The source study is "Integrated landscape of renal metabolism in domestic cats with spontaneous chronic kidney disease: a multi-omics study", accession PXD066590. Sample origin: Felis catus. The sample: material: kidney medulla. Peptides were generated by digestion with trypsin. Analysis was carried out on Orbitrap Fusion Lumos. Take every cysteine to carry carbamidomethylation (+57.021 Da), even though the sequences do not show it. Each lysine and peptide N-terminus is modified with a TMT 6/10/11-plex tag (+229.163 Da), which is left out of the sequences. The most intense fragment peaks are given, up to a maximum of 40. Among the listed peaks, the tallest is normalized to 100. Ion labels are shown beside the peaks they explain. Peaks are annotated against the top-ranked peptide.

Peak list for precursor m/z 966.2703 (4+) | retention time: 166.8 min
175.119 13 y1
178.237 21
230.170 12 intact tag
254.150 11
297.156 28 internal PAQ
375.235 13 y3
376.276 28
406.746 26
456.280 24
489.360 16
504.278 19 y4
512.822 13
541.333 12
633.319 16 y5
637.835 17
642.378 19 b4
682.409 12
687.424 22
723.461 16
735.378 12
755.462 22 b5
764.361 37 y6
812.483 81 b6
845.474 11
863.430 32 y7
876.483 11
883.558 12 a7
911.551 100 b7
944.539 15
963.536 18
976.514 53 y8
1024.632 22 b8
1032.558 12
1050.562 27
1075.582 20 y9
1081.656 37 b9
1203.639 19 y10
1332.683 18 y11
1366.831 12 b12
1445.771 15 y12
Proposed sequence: QLGNLGVLGITAPAQYGGSGLGYLEQVLVMEEISR
Confidence: 0.99
Modified residues: only the fixed ones | Elemental formula: C169[13C]4H282N43[15N]O53S | Calculated mass: 3861.0549 Da | Explained intensity: 65% | Bond coverage: 18 of 34 | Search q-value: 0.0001 | Protein match: Isovaleryl-CoA dehydrogenase, mitochondrial (IVD, A0ABI7Y7Z3) | Protein positions: 89-123 | Measured neutral mass: 3861.052 Da | Order taken from the database: Q1-N4, I10-A12, P13-Y23, I33-S34